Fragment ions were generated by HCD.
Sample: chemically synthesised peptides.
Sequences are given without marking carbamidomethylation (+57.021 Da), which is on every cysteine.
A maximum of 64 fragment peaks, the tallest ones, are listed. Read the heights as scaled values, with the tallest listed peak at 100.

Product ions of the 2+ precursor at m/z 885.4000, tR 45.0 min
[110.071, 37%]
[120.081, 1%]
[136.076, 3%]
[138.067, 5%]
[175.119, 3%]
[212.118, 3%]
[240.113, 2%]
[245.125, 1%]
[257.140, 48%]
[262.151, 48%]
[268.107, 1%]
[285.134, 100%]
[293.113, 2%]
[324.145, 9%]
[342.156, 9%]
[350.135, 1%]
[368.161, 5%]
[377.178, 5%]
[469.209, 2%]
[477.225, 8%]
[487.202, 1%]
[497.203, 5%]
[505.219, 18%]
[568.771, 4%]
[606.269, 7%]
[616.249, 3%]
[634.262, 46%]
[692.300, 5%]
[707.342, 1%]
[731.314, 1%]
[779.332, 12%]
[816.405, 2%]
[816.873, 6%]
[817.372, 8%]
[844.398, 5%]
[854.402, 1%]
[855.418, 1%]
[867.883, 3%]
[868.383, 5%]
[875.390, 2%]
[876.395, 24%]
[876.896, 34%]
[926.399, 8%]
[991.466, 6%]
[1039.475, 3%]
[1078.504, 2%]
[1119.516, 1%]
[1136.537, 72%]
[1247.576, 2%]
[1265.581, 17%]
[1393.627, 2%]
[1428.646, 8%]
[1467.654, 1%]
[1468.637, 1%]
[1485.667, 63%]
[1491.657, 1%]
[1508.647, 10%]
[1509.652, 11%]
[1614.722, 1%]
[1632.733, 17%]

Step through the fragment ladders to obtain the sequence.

The precursor sits at m/z 885.4000 with charge 2+, so the neutral mass is 1768.785 Da.

The y series is read from the C-terminus and starts from water plus a proton (19.018):
y1 175.119: +156.101 = R
y2 262.151: +87.032 = S
y3 377.178: +115.027 = D
y5 692.300: +315.122 = a gap, perhaps E + W
y6 779.332: +87.032 = S
y7 926.399: +147.067 = F
y8 1039.475: +113.076 = L/I
y9 1136.537: +97.062 = P
y10 1265.581: +129.044 = E
y11 1428.646: +163.065 = Y
y12 1485.667: +57.021 = G
y13 1632.733: +147.066 = F
Remainder from the last y ion to MH+: 137.06 = H

b ladder (N-terminus first), start = proton (1.007):
b2 285.134: +284.127 = a gap, perhaps F + H
b3 342.156: +57.022 = G
b4 505.219: +163.063 = Y
b5 634.262: +129.043 = E
b6 731.314: +97.052 = P
b7 844.398: +113.084 = L/I
b8 991.466: +147.068 = F
b9 1078.504: +87.038 = S
b11 1393.627: +315.123 = a gap, perhaps E + W
b12 1508.647: +115.020 = D
Gap between the last b ion and the whole peptide (MH+, less water): 243.14 = a gap, perhaps D + K, or R + S

That gives HFGYEPLFS[gap 315.123]DSR; these steps do not settle the rest. Mass does not tell L from I, so L stands for either.

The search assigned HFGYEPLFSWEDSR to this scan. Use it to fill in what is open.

315.123 Da is WE, whose residues add up to 315.122.
Its calculated mass is 1768.785 Da, and the precursor gives 1768.785.

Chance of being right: 99%
Ion assignments: 110.071 imm H; 120.081 imm F; 136.076 imm Y; 175.119 y1; 245.125 y2-NH3; 257.140 a2; 262.151 y2; 285.134 b2; 293.113 internal YE; 324.145 b3-H2O; 342.156 b3; 350.135 internal GYE; 368.161 internal FGY; 377.178 y3; 477.225 a4; 497.203 internal FGYE; 505.219 b4; 568.771 y9²⁺; 606.269 a5; 616.249 b5-H2O; 634.262 b5; 692.300 y5; 731.314 b6; 779.332 y6; 816.405 a7; 816.873 y13²⁺; 817.372 y13²⁺ isotope; 844.398 b7; 876.395 prec-H2O²⁺; 876.896 prec-H2O²⁺ isotope; 926.399 y7; 991.466 b8; 1039.475 y8; 1078.504 b9; 1119.516 y9-NH3; 1136.537 y9; 1247.576 y10-H2O; 1265.581 y10; 1393.627 b11; 1428.646 y11; 1467.654 y12-H2O; 1468.637 y12-NH3; 1485.667 y12; 1508.647 b12; 1509.652 b12 isotope; 1614.722 y13-H2O; 1632.733 y13